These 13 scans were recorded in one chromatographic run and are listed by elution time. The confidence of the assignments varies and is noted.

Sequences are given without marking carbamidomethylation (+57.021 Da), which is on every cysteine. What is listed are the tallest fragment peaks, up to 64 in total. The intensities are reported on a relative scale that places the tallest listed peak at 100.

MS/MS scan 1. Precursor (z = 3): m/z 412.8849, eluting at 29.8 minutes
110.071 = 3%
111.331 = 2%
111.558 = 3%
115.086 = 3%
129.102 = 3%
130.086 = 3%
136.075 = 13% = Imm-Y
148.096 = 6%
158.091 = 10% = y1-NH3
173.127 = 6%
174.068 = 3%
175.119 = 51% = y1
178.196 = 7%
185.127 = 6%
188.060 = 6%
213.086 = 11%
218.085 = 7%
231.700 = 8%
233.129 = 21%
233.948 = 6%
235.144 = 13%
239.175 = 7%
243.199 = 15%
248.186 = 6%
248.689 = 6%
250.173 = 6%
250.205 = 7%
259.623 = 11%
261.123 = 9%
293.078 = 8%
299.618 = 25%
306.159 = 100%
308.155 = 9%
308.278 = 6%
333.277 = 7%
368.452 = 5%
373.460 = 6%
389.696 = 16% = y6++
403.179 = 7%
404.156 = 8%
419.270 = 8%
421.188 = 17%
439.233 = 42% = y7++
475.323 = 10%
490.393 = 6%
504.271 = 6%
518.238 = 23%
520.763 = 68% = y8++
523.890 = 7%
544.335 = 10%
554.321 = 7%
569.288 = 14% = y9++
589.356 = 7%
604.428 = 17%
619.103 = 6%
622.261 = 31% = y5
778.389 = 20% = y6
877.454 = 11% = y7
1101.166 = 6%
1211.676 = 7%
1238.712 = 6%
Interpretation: VPYVK[Dimethyl]GCTER
Certainty: probable, 90%
Matched intensity: 35%
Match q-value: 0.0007

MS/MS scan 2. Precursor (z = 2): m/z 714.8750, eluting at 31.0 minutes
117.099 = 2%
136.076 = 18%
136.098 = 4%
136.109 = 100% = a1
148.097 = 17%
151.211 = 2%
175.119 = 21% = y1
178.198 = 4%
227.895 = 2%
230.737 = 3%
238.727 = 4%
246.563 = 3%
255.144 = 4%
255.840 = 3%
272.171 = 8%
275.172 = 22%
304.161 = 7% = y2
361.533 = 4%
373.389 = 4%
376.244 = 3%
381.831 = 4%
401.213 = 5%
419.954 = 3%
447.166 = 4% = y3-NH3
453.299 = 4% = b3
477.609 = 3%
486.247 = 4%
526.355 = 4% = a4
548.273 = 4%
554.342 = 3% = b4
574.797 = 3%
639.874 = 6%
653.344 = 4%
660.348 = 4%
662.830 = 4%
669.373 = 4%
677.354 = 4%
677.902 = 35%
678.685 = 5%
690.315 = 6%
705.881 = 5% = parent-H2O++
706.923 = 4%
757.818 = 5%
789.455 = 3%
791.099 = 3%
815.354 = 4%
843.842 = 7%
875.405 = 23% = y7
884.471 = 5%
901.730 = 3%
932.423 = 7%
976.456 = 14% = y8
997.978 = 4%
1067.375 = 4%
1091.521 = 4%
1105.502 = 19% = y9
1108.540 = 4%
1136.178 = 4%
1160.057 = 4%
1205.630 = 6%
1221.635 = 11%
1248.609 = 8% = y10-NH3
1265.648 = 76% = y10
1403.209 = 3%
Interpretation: [Dimethyl:2H(4)]-MK[Dimethyl:2H(4)]ETPLSNCER
Certainty: probable, 90%
Matched intensity: 50%
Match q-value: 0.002
Source protein: Exosome complex component RRP45 (Exosc9, Q9JHI7)

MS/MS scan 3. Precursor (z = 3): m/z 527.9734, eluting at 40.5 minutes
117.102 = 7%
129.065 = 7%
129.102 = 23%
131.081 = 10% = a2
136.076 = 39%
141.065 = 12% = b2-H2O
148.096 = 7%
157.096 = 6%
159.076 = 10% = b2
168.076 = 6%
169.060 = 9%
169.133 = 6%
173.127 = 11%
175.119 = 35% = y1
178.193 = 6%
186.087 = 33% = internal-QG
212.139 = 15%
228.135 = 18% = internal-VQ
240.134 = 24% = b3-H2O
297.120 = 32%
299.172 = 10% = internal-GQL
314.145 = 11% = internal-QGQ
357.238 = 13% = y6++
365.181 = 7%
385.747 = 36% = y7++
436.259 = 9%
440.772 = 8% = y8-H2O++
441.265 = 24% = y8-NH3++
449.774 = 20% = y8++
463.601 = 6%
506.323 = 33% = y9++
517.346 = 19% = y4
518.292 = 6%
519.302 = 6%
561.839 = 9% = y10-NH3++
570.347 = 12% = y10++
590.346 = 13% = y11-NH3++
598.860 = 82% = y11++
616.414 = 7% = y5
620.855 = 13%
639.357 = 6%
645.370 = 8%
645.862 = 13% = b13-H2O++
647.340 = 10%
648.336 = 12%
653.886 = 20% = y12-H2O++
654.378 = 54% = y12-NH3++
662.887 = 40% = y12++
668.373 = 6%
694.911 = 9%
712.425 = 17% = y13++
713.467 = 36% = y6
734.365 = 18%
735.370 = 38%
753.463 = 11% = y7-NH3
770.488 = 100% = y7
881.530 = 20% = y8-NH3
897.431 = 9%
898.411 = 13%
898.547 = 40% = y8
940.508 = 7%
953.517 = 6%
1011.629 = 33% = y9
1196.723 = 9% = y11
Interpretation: GTVQGQLQGPVSK[Dimethyl]VR
Certainty: probable, 85%
Matched intensity: 70%
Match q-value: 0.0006
Source protein: Acylphosphatase-1 (Acyp1, P56376)

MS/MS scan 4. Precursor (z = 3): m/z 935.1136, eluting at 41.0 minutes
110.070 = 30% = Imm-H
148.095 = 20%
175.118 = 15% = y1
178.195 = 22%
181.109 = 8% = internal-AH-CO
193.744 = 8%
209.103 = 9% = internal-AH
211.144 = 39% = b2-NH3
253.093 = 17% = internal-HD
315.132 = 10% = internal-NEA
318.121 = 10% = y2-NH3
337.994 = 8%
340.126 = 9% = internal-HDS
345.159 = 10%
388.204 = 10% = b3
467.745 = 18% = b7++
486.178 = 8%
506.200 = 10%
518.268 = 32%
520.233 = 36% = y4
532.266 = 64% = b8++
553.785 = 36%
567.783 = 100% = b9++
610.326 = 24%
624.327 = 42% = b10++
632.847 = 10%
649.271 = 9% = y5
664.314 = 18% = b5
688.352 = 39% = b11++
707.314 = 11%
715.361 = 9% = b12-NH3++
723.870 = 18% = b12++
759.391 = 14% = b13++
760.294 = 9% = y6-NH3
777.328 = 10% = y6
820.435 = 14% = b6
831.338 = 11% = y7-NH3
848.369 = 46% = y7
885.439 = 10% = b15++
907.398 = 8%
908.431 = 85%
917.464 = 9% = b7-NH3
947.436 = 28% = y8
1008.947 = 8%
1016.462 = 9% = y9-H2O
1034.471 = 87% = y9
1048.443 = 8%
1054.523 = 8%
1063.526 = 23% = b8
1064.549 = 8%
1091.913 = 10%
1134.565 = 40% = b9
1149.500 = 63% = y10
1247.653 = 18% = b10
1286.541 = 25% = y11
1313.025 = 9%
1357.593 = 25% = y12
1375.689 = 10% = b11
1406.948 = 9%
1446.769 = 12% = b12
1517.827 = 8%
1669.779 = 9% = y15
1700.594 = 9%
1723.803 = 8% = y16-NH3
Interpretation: AK[Dimethyl]CFEK[Dimethyl]NEAIQAAHDSVAQEGQCR
Certainty: probable, 85%
Matched intensity: 73%
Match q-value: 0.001
Source protein: Ubiquitin carboxyl-terminal hydrolase isozyme L1 (Uchl1, Q9R0P9)

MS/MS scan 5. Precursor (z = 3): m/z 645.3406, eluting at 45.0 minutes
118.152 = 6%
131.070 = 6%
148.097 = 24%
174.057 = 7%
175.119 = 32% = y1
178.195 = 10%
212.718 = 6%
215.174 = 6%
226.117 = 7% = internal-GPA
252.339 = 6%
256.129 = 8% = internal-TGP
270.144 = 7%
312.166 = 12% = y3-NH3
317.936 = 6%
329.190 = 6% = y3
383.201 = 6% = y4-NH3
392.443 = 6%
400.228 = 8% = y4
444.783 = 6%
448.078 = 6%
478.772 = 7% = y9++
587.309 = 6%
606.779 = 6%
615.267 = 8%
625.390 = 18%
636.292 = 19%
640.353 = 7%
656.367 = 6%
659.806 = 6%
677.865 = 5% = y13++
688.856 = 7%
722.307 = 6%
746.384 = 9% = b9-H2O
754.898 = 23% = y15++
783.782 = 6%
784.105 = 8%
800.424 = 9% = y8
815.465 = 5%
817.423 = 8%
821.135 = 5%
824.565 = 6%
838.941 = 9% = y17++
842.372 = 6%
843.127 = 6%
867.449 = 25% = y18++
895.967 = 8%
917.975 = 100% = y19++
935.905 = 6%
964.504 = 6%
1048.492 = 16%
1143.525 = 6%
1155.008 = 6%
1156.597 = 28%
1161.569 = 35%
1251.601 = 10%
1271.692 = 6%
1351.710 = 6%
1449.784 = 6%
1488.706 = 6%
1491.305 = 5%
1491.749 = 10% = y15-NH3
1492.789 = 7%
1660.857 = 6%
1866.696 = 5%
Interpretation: [Dimethyl]-ATGPAPGPSVDRETVAAPGR
Certainty: probable, 90%
Matched intensity: 40%
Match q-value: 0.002
Source protein: Microtubule-associated protein 6 (Map6, Q7TSJ2)

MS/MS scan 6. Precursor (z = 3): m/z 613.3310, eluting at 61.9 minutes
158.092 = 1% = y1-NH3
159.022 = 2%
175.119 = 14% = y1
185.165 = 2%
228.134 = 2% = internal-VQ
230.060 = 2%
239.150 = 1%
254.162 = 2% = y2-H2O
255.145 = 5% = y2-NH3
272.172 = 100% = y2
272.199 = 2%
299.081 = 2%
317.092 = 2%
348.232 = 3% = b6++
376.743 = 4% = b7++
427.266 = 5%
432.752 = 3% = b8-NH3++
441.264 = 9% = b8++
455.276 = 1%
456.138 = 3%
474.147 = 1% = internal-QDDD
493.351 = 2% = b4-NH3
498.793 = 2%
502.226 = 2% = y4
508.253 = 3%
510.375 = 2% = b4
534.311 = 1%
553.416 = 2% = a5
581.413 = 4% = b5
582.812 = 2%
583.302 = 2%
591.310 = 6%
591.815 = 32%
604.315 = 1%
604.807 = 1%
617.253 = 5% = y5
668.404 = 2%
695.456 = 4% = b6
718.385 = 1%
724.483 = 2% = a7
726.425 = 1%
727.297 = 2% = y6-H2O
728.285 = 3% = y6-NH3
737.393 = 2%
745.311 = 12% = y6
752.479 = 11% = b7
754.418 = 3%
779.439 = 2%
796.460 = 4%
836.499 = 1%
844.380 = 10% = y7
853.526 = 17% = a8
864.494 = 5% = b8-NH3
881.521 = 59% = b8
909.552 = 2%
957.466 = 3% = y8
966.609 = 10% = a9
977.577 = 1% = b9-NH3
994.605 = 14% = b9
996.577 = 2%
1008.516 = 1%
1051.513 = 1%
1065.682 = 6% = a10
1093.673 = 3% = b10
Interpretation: VR[Dimethyl]ILANGEIVQDDDPR
Certainty: favoured, 65%

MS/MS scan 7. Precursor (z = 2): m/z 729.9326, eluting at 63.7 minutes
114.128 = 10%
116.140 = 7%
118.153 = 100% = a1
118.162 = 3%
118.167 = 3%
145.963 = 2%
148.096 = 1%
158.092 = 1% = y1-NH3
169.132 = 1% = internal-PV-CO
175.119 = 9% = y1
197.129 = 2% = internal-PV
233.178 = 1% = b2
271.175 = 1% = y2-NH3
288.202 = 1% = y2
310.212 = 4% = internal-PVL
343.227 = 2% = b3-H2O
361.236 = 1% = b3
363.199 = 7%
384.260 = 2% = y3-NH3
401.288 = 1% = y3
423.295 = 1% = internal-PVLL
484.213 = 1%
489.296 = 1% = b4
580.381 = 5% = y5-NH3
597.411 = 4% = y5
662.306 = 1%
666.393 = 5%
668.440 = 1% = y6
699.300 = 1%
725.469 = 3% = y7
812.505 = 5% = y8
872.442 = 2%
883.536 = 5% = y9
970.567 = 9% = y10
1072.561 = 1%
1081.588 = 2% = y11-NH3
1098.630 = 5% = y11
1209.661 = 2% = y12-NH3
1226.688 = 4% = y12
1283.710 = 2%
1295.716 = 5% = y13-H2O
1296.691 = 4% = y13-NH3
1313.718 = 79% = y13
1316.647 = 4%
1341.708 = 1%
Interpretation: [Dimethyl:2H(4)]-LSQQSASGAPVLLR
Certainty: probable, 90%
Matched intensity: 83%
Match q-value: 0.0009
Source protein: Persulfide dioxygenase ETHE1, mitochondrial (Ethe1, Q9DCM0)

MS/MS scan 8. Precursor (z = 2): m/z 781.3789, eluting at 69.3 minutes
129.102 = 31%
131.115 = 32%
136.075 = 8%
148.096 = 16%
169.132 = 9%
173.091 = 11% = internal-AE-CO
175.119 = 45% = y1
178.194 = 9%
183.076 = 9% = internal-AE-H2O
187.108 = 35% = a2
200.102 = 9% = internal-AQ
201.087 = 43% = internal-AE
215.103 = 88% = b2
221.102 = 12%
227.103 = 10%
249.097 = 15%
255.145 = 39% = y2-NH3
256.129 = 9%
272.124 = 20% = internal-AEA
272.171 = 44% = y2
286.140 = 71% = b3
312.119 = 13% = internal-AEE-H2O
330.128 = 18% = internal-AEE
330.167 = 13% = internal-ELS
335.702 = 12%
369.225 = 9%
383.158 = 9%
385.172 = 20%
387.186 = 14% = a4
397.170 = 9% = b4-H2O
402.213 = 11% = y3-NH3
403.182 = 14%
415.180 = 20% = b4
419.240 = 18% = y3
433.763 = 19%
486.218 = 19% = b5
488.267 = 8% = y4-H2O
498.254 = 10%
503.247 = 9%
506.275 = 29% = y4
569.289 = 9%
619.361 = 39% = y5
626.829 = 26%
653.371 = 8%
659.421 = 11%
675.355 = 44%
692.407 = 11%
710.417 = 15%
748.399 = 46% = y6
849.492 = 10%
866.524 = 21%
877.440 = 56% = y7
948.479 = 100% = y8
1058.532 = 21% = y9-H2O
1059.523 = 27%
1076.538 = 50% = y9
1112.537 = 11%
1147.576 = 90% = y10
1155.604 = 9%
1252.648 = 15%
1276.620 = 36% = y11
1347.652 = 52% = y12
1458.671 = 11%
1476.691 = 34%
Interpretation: AE[Methyl]AEAQAEELSFPR
Certainty: probable, 85%
Matched intensity: 68%
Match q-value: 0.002

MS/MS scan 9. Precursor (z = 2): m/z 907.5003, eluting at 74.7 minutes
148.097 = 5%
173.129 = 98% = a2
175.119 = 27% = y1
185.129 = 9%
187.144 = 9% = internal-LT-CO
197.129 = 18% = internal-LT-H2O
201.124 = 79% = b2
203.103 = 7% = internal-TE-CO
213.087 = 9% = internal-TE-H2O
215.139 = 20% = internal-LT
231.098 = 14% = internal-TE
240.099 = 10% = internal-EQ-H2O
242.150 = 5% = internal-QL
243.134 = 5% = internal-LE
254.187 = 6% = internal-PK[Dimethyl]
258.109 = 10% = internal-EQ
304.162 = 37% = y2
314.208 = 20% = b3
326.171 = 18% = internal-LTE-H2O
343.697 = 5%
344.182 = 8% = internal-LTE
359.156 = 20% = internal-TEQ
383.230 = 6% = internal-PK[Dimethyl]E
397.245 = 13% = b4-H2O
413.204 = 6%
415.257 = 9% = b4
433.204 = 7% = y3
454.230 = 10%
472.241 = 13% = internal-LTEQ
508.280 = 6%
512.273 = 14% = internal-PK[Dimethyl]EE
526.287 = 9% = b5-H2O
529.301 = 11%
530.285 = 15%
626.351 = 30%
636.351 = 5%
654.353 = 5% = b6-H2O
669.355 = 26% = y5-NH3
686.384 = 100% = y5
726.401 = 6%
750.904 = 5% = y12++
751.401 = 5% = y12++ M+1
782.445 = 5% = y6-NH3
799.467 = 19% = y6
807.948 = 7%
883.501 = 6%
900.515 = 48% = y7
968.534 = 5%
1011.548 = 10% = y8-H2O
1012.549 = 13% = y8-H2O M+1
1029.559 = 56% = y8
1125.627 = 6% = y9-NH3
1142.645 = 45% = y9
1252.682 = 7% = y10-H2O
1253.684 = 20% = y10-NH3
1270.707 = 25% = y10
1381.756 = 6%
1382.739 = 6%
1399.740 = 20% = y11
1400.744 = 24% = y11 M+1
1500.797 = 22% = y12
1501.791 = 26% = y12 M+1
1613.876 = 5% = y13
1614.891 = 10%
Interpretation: SILTEQLETIPK[Dimethyl]EER
Certainty: probable, 90%
Matched intensity: 87%
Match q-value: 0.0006
Source protein: Microtubule-associated protein 2 (Map2, P20357)

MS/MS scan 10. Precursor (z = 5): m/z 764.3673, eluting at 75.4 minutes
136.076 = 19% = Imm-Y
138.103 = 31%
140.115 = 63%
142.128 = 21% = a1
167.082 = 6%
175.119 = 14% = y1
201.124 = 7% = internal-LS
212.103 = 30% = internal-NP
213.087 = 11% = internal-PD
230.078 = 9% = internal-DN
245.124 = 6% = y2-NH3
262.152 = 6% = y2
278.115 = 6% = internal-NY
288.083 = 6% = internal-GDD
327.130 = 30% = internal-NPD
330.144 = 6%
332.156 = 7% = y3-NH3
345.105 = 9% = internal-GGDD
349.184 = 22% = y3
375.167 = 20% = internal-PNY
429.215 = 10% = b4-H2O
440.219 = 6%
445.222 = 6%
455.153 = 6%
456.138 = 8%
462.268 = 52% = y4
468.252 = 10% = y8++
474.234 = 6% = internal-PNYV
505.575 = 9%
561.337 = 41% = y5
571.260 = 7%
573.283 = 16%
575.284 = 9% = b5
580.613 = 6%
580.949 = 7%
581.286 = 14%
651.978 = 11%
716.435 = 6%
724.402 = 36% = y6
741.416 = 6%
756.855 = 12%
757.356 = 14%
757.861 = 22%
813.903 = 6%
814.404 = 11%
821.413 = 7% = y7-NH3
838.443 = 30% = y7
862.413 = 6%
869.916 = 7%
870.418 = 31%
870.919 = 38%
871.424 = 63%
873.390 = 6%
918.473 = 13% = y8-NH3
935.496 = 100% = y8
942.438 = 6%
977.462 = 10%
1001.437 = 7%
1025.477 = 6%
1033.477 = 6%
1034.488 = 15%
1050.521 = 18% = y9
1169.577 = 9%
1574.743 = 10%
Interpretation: [Dimethyl:2H(4)]-HGGYQPSDEHK[Dimethyl:2H(4)]TDLNPDNLQGGDDLDPNYVLSSR
Certainty: uncertain, 40%

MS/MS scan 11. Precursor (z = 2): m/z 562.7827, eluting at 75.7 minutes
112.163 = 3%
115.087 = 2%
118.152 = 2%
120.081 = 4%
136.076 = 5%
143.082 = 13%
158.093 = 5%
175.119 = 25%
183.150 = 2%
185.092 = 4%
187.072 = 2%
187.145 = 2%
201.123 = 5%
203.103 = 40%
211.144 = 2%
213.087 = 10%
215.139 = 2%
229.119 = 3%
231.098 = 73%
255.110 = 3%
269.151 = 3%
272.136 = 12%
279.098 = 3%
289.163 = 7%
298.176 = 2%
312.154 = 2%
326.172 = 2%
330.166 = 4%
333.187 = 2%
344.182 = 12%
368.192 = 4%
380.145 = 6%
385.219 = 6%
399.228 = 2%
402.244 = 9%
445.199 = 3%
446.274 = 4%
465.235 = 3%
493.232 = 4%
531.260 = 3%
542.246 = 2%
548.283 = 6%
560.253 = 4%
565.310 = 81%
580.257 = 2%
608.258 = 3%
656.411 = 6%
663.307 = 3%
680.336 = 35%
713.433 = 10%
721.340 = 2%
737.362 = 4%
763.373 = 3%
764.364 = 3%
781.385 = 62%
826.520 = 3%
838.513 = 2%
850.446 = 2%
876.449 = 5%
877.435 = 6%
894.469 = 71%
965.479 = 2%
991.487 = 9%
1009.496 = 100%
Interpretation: none found

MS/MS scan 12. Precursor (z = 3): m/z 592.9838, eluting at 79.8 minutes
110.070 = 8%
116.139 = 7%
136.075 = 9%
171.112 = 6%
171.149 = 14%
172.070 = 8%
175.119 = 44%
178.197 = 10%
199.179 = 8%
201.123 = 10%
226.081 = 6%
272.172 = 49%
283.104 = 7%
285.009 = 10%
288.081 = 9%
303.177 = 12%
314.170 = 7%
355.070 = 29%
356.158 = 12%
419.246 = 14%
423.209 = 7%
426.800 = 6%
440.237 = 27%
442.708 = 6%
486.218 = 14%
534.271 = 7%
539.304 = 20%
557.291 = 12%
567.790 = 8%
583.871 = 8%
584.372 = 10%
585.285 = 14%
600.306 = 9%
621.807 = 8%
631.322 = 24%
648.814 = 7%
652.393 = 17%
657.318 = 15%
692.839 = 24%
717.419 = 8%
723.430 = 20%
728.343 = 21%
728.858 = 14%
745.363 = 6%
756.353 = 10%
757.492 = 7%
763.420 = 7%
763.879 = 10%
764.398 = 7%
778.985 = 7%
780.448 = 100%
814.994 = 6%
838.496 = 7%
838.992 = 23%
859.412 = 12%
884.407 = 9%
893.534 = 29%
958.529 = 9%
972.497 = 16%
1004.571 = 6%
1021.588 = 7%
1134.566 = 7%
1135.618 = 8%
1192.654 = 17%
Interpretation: none found

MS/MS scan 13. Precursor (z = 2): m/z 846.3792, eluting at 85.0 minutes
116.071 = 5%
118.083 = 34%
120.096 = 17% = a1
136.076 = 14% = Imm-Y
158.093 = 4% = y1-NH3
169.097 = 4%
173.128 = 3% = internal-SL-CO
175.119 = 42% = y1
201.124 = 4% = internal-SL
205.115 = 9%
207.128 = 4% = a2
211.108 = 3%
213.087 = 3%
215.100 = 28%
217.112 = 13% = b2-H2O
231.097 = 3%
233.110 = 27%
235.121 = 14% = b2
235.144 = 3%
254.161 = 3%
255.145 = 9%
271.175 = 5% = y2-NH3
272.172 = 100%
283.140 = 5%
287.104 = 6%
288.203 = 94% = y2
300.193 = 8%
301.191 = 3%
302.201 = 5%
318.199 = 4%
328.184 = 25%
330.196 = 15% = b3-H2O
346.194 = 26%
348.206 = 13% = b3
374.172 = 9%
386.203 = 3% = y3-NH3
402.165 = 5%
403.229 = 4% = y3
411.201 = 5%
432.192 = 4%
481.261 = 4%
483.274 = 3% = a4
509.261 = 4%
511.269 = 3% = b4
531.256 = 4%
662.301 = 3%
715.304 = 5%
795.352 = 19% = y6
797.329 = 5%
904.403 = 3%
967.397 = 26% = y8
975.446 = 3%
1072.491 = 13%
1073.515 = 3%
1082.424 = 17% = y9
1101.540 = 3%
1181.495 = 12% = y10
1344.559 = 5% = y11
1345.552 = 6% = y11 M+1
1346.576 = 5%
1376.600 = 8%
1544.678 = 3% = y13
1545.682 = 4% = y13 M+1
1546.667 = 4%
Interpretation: [Dimethyl:2H(4)]-DSLYVDGDCTMDIR
Certainty: probable, 90%
Matched intensity: 46%
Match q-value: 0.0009
Source protein: Profilin-2 (Pfn2, Q9JJV2)

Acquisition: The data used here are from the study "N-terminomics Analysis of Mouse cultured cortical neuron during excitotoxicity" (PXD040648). Species: Mus musculus. RIPA lysates, acetone precipitation, reduction/alkylation, light/heavy formaldehyde dimethylation, 1:1 mixing, trypsin digestion, polyglycerol-aldehyde negative selection of N-terminal peptides (TAILS), SDB-RPS desalting, fractionation, LC-MS/MS on LTQ-Orbitrap. Sample details: strain: C57BL/6; material: primary cortical neurons (embryonic, 7 days in vitro); medium: neurobasal medium with B27; extract: N-terminal peptide enrichment (TAILS); fraction: fraction 1. Digest: trypsin. Fragmentation by HCD; spectra measured on LTQ Orbitrap.